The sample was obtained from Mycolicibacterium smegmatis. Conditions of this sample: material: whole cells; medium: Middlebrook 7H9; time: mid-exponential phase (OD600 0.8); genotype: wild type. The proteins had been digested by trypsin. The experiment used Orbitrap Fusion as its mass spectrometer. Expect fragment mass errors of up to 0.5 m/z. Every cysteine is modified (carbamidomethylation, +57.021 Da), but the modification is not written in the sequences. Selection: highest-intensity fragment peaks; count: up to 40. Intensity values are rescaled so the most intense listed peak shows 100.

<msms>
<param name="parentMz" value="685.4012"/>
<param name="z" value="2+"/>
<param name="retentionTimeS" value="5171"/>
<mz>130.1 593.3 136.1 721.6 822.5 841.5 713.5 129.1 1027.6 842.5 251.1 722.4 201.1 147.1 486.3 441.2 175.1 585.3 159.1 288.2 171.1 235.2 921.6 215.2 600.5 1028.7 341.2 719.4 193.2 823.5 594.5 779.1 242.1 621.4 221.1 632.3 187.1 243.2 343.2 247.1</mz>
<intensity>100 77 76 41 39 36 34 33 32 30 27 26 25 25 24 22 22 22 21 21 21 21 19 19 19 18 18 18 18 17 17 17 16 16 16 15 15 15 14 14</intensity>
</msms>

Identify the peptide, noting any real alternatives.
AGLTWQQVVVLR, 0.99

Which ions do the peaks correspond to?
129.1 [b2] | 159.1 [immonium W] | 175.1 [y1] | 242.1 [b3] | 288.2 [y2] | 343.2 [b4] | 486.3 [y4] | 585.3 [y5] | 621.4 [y10^2] | 713.5 [y6] | 841.5 [y7] | 1027.6 [y8] | 1028.7 [y8 13C]

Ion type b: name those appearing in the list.
b2, b3 and b4.